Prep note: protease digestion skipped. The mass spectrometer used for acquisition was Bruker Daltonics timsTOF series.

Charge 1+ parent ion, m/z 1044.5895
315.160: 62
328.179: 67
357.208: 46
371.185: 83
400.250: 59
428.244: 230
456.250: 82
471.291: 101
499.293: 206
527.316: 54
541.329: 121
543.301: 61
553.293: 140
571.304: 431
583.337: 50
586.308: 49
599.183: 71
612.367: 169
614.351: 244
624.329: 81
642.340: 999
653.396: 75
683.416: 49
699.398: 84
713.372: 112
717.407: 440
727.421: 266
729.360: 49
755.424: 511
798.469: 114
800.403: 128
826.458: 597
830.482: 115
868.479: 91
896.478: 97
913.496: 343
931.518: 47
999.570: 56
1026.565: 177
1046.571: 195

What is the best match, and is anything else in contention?
DVIKDAIASL - 0.99

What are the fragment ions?
642.340 b6, 826.458 b8, 755.424 b7, 717.407 y7, 571.304 b5, 913.496 b9, 727.421 a7, 614.351 a6, 428.244 int. IKDA, 1026.565 precursor-H2O, 553.293 b5-H2O, 830.482 y8, 798.469 a8, 699.398 y7-H2O, 371.185 int. DAIA, 624.329 b6-H2O, 315.160 int. KDA, 543.301 a5, 357.208 int. IKD

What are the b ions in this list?
b5, b6, b7, b8 and b9.

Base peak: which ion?
The identity of the m/z 642.340 peak is b6: the first 6 residues (DVIKDA), charge 1+.